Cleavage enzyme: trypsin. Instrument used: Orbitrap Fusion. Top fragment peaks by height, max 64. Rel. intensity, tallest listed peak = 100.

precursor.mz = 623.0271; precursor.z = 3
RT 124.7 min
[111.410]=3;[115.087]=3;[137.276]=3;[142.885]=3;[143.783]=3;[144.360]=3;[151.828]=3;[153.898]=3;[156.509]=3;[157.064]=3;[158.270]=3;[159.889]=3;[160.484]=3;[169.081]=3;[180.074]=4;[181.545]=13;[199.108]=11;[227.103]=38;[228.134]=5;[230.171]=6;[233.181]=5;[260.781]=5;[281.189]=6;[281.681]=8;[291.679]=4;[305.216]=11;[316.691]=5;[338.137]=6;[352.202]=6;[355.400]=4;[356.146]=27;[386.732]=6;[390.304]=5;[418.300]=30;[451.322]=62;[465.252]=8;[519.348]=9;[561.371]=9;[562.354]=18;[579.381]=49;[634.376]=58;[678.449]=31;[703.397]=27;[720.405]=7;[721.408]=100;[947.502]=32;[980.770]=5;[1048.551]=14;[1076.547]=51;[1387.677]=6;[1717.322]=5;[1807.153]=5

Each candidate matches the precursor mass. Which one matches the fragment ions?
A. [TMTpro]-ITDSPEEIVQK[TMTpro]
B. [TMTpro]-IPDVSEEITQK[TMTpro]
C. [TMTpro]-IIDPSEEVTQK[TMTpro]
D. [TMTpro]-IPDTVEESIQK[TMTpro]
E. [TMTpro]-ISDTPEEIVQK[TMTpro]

[TMTpro]-ITDSPEEIVQK[TMTpro], labeled A.

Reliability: 99%
Fragment assignments: 721.408 -> b4+, 451.322 -> y1+, 634.376 -> b3+, 1076.547 -> b7+, 579.381 -> y2+, 227.103 -> PE internal, 947.502 -> b6+, 678.449 -> y3+, 418.300 -> b1+, 356.146 -> PEE internal, 703.397 -> b4-H2O+, 562.354 -> y2-NH3+, 1048.551 -> a7+, 305.216 -> intact tag, 199.108 -> PE-CO internal, 561.371 -> y2-H2O+, 519.348 -> b2+, 281.681 -> y2-NH3++, 338.137 -> PEE-H2O internal, 390.304 -> a1+, 228.134 -> VQ internal